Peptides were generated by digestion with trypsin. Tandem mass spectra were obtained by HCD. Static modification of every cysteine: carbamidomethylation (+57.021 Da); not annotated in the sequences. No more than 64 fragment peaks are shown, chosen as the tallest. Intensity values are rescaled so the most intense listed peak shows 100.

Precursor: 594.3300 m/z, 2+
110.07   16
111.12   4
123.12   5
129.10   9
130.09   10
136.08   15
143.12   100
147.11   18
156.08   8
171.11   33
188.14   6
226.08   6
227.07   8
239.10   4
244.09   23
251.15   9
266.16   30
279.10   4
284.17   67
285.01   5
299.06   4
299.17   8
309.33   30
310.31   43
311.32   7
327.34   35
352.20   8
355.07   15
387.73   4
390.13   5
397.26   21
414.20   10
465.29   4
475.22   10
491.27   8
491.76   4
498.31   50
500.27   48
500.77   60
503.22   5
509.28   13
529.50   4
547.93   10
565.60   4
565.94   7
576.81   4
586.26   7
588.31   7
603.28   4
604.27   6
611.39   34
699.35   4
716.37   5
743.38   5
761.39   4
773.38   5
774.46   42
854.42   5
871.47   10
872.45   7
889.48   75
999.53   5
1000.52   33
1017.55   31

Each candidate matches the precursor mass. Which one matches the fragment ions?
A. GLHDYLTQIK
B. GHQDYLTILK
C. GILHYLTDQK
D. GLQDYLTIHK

Option D.

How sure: secure
Fragment ions: 143.12 = a2, 889.48 = y7, 284.17 = y2, 500.77 = y8-NH3++, 498.31 = y4, 500.27 = y8-H2O++, 774.46 = y6, 611.39 = y5, 1000.52 = y8-NH3, 171.11 = b2, 1017.55 = y8, 266.16 = y2-H2O, 244.09 = int(QD), 397.26 = y3, 147.11 = y1, 110.07 = immonium H, 136.08 = immonium Y, 509.28 = y8++, 871.47 = y7-H2O, 130.09 = y1-NH3, 414.20 = b4, 129.10 = y1-H2O, 251.15 = int(IH), 299.17 = b3, 352.20 = int(TIH), 872.45 = y7-NH3, 999.53 = y8-H2O, 773.38 = b7-H2O, 279.10 = int(DY), 465.29 = int(LTIH), 387.73 = y6++